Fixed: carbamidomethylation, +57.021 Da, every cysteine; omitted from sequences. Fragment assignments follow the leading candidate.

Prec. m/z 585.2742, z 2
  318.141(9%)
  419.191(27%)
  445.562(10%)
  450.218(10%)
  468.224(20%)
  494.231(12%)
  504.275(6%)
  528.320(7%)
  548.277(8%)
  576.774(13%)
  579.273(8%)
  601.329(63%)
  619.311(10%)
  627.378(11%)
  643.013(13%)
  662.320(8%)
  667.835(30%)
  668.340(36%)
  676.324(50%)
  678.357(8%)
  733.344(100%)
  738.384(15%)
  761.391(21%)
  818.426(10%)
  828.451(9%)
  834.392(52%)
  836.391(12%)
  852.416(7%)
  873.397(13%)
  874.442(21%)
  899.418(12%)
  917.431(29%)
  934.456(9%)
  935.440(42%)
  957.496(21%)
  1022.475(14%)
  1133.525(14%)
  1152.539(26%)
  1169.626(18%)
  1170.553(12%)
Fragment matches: 579.273 y4; 676.324 y5; 733.344 y6; 834.392 y7; 935.440 y8; 468.224 y8^2+; 1022.475 y9; 917.431 y8-H2O; 318.141 b3-H2O; 419.191 b4-H2O
First choice: FSTTGPCMLR
Posterior probability: 0.99
PTMs: only the fixed ones | Precursor mass error: -2.6 ppm | Bond coverage: 6 of 9 | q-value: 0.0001 | Source protein: Triacylglycerol lipase 3 (TGL3, P40308) | Residues: 136-145 | Taxon: Saccharomyces cerevisiae | Neutral mass: 1168.534 Da | Residues the ladder does not order: C7-R10
Further peaks fit a co-eluting peptide: IPAEHLNVKPLEEQHPLESR, 4+, precursor 584.81. Ions: 504.275 y4; 548.277 b5; 601.329 y5; 738.384 y6

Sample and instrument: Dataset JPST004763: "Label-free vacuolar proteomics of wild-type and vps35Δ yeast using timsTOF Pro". Sampled organism(s): Saccharomyces cerevisiae. Digested with trypsin. The instrument used was timsTOF Pro.